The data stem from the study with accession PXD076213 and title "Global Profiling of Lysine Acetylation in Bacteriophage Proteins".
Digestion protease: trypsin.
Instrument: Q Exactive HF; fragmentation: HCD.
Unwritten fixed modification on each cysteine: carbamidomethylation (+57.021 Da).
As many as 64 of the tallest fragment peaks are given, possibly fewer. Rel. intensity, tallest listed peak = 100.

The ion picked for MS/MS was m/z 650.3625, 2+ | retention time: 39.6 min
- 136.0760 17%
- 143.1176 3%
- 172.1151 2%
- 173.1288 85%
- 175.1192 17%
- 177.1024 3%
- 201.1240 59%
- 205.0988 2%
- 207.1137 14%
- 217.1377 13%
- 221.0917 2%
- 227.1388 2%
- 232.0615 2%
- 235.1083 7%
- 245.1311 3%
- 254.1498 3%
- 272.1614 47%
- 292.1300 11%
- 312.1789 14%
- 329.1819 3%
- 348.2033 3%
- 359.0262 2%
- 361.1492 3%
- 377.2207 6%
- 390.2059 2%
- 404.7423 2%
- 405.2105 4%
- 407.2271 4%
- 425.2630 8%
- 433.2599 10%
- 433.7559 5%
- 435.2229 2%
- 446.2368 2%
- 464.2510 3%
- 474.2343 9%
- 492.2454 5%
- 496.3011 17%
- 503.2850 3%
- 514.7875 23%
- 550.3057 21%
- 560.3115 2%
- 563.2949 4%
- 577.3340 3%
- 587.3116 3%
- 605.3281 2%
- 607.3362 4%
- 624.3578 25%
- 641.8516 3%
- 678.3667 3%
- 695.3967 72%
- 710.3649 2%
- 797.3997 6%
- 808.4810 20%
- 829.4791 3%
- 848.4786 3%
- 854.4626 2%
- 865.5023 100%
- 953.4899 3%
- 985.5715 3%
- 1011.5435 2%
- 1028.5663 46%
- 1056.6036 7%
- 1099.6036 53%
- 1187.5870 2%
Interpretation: SIAYGIAQALHR - almost certain, 99%
Molecular formula: C58H94N18O16
Precursor mass error: +0.7 ppm
Bonds covered: 10 of 11
Specificity: one end was not made by the enzyme
Marked peaks:
- 136.0760 17% = Imm-Y
- 143.1176 3% = ?
- 172.1151 2% = ?
- 173.1288 85% = a2+
- 175.1192 17% = y1+
- 177.1024 3% = ?
- 201.1240 59% = b2+
- 205.0988 2% = ?
- 207.1137 14% = int. AY-CO
- 217.1377 13% = ?
- 221.0917 2% = int. YG
- 227.1388 2% = ?
- 232.0615 2% = ?
- 235.1083 7% = int. AY
- 245.1311 3% = ?
- 254.1498 3% = b3-H2O+
- 272.1614 47% = b3+
- 292.1300 11% = int. AYG
- 312.1789 14% = y2+
- 329.1819 3% = ?
- 348.2033 3% = y6++
- 359.0262 2% = ?
- 361.1492 3% = ?
- 377.2207 6% = ?
- 390.2059 2% = ?
- 404.7423 2% = y7++
- 405.2105 4% = ?
- 407.2271 4% = a4+
- 425.2630 8% = y3+
- 433.2599 10% = y8++
- 433.7559 5% = ?
- 435.2229 2% = b4+
- 446.2368 2% = ?
- 464.2510 3% = a5+
- 474.2343 9% = b5-H2O+
- 492.2454 5% = b5+
- 496.3011 17% = y4+
- 503.2850 3% = ?
- 514.7875 23% = y9++
- 550.3057 21% = y10++
- 560.3115 2% = ?
- 563.2949 4% = ?
- 577.3340 3% = a6+
- 587.3116 3% = ?
- 605.3281 2% = b6+
- 607.3362 4% = y5-NH3+
- 624.3578 25% = y5+
- 641.8516 3% = parent-NH3++
- 678.3667 3% = y6-NH3+
- 695.3967 72% = y6+
- 710.3649 2% = ?
- 797.3997 6% = ?
- 808.4810 20% = y7+
- 829.4791 3% = ?
- 848.4786 3% = y8-NH3+
- 854.4626 2% = ?
- 865.5023 100% = y8+
- 953.4899 3% = ?
- 985.5715 3% = ?
- 1011.5435 2% = y9-NH3+
- 1028.5663 46% = y9+
- 1056.6036 7% = ?
- 1099.6036 53% = y10+
- 1187.5870 2% = ?